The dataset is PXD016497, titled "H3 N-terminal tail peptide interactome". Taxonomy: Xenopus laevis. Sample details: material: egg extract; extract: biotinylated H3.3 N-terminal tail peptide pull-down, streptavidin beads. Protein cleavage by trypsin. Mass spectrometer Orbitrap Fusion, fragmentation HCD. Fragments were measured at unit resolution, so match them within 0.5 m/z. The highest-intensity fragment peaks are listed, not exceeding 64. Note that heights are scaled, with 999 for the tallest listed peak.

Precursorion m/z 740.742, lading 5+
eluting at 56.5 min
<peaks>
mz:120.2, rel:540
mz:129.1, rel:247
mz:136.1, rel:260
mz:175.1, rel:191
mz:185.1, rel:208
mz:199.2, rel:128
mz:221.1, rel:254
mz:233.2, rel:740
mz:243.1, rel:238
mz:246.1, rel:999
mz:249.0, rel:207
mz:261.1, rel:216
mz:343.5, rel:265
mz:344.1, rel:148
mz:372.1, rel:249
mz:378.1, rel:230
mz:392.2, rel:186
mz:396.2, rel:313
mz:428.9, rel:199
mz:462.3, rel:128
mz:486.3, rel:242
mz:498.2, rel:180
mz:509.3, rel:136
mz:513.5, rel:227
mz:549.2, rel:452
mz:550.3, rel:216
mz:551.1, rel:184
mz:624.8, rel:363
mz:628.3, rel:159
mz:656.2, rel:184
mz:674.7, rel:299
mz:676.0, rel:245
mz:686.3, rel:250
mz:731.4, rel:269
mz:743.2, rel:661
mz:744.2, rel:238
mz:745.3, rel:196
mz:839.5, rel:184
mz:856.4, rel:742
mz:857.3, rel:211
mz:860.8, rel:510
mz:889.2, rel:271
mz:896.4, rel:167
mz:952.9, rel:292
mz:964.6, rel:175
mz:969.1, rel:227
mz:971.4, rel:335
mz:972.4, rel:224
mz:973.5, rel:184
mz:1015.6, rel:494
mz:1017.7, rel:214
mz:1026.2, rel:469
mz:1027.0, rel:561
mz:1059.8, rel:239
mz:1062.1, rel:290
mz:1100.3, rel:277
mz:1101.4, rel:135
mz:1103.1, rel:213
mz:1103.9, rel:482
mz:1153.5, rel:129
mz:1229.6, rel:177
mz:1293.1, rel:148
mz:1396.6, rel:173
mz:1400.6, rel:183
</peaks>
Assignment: FLEEHPGGEEVLREQAGGDATETFEDIGHSTDAR, 0.99
Molecular formula: C156H235N45O60; Monoisotopic mass: 3698.6721 Da; Matched intensity: 58%; Bond coverage: 15 of 33; Order not shown by the fragments: F1-L2, E3-H5, P6-R13, E14-D19, A20-E22, T31-D32
Fragment assignments: {"Imm-F": 120.2, "y_1": 175.1, "a_2": 233.2, "b_2-H2O": 243.1, "y_2": 246.1, "b_2": 261.1, "y_3-NH3 or y_6^2": 344.1, "b_3-H2O or y_7^2": 372.1, "y_8^2": 428.9, "y_4": 462.3, "y_9^2": 486.3, "y_5": 549.2, "y_5 M+1": 550.3, "y_11^2": 624.8, "a_5": 628.3, "b_5": 656.2, "y_12^2": 674.7, "y_6": 686.3, "y_7": 743.2, "y_7 M+1": 744.2, "y_8": 856.4, "y_8 M+1": 857.3, "y_9": 971.4, "y_9 M+1": 972.4, "y_29^3": 1015.6, "b_19^2": 1026.2, "y_10": 1100.3, "y_10 M+1": 1101.4, "b_21-H2O^2": 1103.1, "y_21^2": 1103.9, "y_23-H2O^2 or y_11-H2O": 1229.6}